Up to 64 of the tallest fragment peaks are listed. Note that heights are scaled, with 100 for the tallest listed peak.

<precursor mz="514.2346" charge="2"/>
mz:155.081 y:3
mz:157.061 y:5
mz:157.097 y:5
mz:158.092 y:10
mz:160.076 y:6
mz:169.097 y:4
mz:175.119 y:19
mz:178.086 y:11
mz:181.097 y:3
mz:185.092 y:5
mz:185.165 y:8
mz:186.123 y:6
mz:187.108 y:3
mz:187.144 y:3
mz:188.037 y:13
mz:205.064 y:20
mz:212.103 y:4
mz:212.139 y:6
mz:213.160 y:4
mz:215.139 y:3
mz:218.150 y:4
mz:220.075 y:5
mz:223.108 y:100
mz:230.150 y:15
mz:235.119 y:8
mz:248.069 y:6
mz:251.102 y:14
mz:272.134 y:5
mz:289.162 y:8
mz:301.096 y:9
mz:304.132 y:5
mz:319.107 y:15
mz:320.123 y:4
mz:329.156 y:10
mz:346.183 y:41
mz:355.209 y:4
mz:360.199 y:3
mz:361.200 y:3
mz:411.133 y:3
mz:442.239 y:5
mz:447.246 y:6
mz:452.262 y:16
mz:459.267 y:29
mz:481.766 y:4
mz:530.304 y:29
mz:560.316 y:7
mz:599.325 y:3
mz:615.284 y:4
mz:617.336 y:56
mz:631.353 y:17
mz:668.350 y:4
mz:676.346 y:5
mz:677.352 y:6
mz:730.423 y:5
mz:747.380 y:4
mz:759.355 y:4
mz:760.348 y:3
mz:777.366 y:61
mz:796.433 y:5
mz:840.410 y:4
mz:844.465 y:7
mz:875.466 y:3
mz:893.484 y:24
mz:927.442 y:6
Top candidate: SYC(cam)SAIGGGR (confidence 99%)
Modifications: carbamidomethylation on C3
Elemental formula: C41H66N14O15S
Theoretical neutral mass: 1026.4553 Da
Precursor error: -0.6 ppm
Bonds covered: 7 of 9
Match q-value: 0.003
Precursor neutral mass: 1026.455 Da
Termini: one end was not made by the enzyme
Stretches of unproven order: S1-Y2
Ions assigned: 175.119: y1 +R, 289.162: y3 +GG, 346.183: y4 +G, 459.267: y5 +I, 530.304: y6 +A, 617.336: y7 +S, 777.366: y8 +C(cam), 251.102: b2 +SY, 411.133: b3 +C(cam), 158.092: y1-NH3, 272.134: y3-NH3, 329.156: y4-NH3, 442.239: y5-NH3, 599.325: y7-H2O, 759.355: y8-H2O, 223.108: a2, 220.075: int. C(cam)S-CO, 248.069: int. C(cam)S, 301.096: int. C(cam)SA-H2O, 319.107: int. C(cam)SA

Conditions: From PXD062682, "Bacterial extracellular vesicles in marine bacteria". Proteins were subjected to digestion with trypsin. Fragmentation by HCD; spectra measured on Q Exactive HF.